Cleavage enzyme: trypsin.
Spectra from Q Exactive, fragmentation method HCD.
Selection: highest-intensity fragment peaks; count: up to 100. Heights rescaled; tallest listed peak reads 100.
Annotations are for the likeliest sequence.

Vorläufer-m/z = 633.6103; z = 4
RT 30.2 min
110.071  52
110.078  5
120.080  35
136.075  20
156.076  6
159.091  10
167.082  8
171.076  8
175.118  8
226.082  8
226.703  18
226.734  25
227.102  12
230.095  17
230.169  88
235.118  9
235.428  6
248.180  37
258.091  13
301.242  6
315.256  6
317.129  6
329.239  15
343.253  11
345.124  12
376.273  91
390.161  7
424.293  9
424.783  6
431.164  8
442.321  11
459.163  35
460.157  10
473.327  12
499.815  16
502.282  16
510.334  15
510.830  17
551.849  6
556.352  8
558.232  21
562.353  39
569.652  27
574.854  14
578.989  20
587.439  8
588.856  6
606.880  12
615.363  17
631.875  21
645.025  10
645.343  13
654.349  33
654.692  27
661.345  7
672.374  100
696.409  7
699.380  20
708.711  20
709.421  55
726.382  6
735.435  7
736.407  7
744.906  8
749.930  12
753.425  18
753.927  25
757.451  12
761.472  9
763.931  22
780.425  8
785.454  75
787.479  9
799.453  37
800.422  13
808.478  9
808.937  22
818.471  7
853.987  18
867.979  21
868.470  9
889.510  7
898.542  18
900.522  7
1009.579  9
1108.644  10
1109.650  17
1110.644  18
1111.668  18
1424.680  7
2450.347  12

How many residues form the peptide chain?
The peptide is 16 residues long.

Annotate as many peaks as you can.
- whole tag, 230.169
- a1, 301.242
- b1, 329.239
- y1, 376.273
- y3^2+, 424.293
- b2, 442.321
- y5^2+, 510.334
- y5^2+ M+1, 510.830
- y6^2+, 574.854
- y7^2+, 631.875
- b4, 672.374
- y9-NH3^2+, 744.906
- y9^2+, 753.425
- y9^2+ M+1, 753.927
- b5, 785.454
- y10-NH3^2+, 808.937
- b6, 898.542
- b7-NH3, 1009.579

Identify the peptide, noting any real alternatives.
  (tmt)-VLDDLIQNENETANK(tmt)K(tmt) (confidence 99%)

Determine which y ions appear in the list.
y1, y3, y5, y6, y7 and y9.

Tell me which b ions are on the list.
b1, b2, b4, b5 and b6.